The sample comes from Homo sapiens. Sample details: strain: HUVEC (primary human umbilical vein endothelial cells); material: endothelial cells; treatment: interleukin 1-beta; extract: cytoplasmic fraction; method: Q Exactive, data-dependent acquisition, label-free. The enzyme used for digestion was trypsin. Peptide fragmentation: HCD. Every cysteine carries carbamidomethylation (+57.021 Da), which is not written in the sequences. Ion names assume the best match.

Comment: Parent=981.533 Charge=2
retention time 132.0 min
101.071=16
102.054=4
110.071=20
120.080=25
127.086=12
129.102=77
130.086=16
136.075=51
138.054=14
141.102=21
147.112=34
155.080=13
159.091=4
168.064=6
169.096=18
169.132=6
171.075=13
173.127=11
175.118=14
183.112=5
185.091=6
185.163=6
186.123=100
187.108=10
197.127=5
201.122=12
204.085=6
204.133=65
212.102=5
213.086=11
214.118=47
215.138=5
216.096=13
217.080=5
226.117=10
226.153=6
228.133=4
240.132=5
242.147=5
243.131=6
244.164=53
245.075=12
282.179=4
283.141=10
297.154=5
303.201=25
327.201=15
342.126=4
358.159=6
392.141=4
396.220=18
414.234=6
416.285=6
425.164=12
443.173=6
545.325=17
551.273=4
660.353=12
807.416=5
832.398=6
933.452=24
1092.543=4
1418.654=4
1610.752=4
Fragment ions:
| m/z | ion |
|---|---|
| 147.112 | y1 |
| 204.133 | y2 |
| 303.201 | y3 |
| 416.285 | y4 |
| 545.325 | y5 |
| 660.353 | y6 |
| 807.416 | y7 |
| 1092.543 | y10 |
| 214.118 | b2 |
| 327.201 | b3 |
| 414.234 | b4 |
| 129.102 | y1-H2O |
| 130.086 | y1-NH3 |
| 187.108 | y2-NH3 |
| 396.220 | b4-H2O |
| 186.123 | a2 |
| 173.127 | int LS-CO |
| 183.112 | int LS-H2O |
| 197.127 | int LT-H2O |
| 201.122 | int LS |
| 215.138 | int LT |
| 216.096 | int TN |
| 217.080 | int N[+0.9840]E-CO |
| 243.131 | int EL |
| 245.075 | int N[+0.9840]E |
| 358.159 | int N[+0.9840]EL |
| 392.141 | int FN[+0.9840]E |
| 102.054 | imm(E) |
| 120.080 | imm(F) |
Match: NVLSLTNKGEVFN[+0.9840]ELVGK
Conf.: 99%
PTMs: deamidation on N13
Calculated monoisotopic mass: 1961.0470 Da
Protein: Integrin beta-1 (ITGB1, P05556)
Location: 221-238
Organism: Homo sapiens
Precursor neutral mass: 1961.051 Da